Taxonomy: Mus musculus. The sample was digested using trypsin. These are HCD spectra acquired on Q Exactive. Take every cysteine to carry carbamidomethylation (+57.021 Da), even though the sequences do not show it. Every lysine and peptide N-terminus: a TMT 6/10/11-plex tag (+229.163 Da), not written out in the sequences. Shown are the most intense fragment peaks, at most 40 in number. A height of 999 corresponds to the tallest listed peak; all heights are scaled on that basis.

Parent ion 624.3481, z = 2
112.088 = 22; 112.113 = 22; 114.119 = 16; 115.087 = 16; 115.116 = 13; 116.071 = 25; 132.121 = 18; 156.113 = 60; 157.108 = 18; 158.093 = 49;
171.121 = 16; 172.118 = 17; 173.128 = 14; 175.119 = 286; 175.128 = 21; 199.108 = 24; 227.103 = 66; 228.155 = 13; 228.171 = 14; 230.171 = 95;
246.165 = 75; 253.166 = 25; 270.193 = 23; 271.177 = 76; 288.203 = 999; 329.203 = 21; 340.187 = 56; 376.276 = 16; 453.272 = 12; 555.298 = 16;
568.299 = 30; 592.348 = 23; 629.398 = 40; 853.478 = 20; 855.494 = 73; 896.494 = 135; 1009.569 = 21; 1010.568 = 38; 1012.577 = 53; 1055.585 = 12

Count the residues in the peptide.
It contains 8 residues.

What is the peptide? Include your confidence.
M[Dioxidation]PELIDIR [90%]

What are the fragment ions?
y1	175.119
y2	288.203
y5	629.398
y7	855.494
y1-18	157.108
y1-17	158.093
y2-18	270.193
y2-17	271.177
b7-18	1055.585
internal PE-28	199.108
internal PE	227.103
internal PEL	340.187
internal PELI	453.272
internal PELID	568.299
R-17 immonium	112.088
cleaved tag	230.171

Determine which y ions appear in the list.
y1, y2, y5 and y7.